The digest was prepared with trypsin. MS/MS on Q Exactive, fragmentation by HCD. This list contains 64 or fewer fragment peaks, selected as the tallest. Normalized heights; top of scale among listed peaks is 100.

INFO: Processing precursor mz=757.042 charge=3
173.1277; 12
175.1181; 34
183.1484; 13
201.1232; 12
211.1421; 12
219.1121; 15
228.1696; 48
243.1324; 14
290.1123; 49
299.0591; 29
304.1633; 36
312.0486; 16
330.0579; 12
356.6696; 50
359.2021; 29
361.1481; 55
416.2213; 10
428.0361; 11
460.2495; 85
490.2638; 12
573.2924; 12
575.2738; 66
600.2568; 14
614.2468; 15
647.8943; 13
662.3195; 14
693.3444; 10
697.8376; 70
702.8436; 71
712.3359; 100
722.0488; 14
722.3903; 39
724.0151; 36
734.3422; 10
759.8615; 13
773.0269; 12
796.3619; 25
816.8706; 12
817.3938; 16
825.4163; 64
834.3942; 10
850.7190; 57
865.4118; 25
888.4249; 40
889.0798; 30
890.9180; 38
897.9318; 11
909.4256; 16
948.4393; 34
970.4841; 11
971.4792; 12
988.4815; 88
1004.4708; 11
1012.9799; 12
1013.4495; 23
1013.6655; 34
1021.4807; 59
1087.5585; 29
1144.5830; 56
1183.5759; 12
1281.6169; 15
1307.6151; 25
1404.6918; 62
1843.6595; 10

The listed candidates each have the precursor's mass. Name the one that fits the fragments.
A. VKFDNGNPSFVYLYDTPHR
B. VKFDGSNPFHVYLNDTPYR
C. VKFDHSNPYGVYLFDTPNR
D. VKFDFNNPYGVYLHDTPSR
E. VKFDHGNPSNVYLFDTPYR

D, VKFDFNNPYGVYLHDTPSR. Number of matched b and y ions: 4 for A, 4 for B, 4 for C, 20 for D and 4 for E.

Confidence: 99%
Peak labels: 175.1181 = y1, 211.1421 = b2-NH3, 228.1696 = b2, 356.6696 = y6++, 359.2021 = y3, 460.2495 = y4, 490.2638 = b4, 575.2738 = y5, 702.8436 = y12++, 712.3359 = y6, 724.0151 = y18+++, 734.3422 = b6-NH3, 759.8615 = y13++, 825.4163 = y7, 865.4118 = b7, 970.4841 = y8-H2O, 971.4792 = y8-H2O isotope, 988.4815 = y8, 1004.4708 = b17++, 1021.4807 = y17++, 1087.5585 = y9, 1144.5830 = y10, 1281.6169 = b11, 1307.6151 = y11, 1404.6918 = y12